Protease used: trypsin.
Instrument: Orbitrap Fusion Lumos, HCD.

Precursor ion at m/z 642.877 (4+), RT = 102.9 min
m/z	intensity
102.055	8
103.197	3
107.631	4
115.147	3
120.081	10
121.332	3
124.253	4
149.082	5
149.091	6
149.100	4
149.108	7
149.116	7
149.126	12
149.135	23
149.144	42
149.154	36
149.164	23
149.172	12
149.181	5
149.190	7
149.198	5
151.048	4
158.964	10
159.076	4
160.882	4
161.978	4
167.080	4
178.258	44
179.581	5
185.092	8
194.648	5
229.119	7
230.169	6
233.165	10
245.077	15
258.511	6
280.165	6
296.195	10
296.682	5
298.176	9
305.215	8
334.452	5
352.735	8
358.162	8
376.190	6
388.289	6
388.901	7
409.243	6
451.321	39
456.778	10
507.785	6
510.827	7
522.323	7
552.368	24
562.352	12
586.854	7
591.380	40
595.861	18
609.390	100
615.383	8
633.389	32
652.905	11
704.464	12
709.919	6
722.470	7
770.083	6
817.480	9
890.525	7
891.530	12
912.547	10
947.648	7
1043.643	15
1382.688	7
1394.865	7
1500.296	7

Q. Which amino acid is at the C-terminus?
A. K = lysine.

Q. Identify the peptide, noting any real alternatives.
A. EK[+304.2071]APSIIFIDELDAIGTK[+304.2071]
Match confidence: 99%
Runners-up: none

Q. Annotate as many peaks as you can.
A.
* 451.321 = y1
* 552.368 = y2
* 609.390 = y3
* 722.470 = y4
* 562.352 = b2
* 633.389 = b3
* 817.480 = b5
* 409.243 = b5++
* 1043.643 = b7
* 522.323 = b7++
* 595.861 = b8++
* 709.919 = b10++
* 591.380 = y3-H2O
* 296.195 = y3-H2O++
* 296.682 = y3-NH3++
* 704.464 = y4-H2O
* 352.735 = y4-H2O++
* 890.525 = y6-H2O
* 615.383 = b3-H2O
* 912.547 = b6-H2O
* 456.778 = b6-H2O++
* 586.854 = b8-H2O++
* 102.055 = a1
* 159.076 = GT internal
* 167.080 = PS-H2O internal
* 185.092 = PS internal
* 229.119 = ID internal
* 245.077 = DE internal
* 280.165 = PSI-H2O internal
* 298.176 = PSI internal
* 358.162 = IDE internal
* 376.190 = FID internal
* 120.081 = immonium F
* 305.215 = tag ion

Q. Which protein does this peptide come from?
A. 26S proteasome regulatory subunit 6A (Psmc3, O88685), residues 280 to 297.

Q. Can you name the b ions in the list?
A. b2, b3, b5, b7, b8 and b10.